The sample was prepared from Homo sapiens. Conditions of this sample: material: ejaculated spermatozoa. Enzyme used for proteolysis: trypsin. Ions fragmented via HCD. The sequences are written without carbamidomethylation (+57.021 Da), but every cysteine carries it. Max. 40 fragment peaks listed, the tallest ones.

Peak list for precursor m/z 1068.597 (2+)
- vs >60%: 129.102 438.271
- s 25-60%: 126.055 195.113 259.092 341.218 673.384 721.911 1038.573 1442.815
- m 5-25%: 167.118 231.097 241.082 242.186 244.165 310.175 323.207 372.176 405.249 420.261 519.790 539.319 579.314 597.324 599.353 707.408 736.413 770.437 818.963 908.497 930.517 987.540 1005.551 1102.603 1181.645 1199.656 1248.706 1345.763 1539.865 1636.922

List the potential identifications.
* EEIKPPPPPLPPHPATPPPK | firm, 99%

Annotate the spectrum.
[(129.10, "y1-H2O+"), (167.12, "internal-PP-CO"), (195.11, "internal-PP"), (231.10, "a2+"), (241.08, "b2-H2O+"), (242.19, "internal-IK"), (244.17, "y2+"), (259.09, "b2+"), (323.21, "y3-H2O+"), (341.22, "y3+"), (372.18, "b3+"), (405.25, "internal-PPPL"), (420.26, "y4-H2O+"), (438.27, "y4+"), (519.79, "y10++"), (539.32, "y5+"), (579.31, "b5-H2O+"), (597.32, "b5+"), (599.35, "internal-PPPPPL"), (673.38, "y13++"), (707.41, "y7+"), (721.91, "y14++"), (770.44, "y15++"), (818.96, "y16++"), (1038.57, "y10+"), (1248.71, "y12+"), (1345.76, "y13+"), (1442.82, "y14+"), (1539.87, "y15+"), (1636.92, "y16+")]

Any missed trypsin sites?
No.

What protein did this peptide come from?
Glyceraldehyde-3-phosphate dehydrogenase, testis-specific (GAPDHS, O14556), residues 49 to 68.

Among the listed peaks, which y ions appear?
y2, y3, y4, y5, y7, y10, y12, y13, y14, y15 and y16.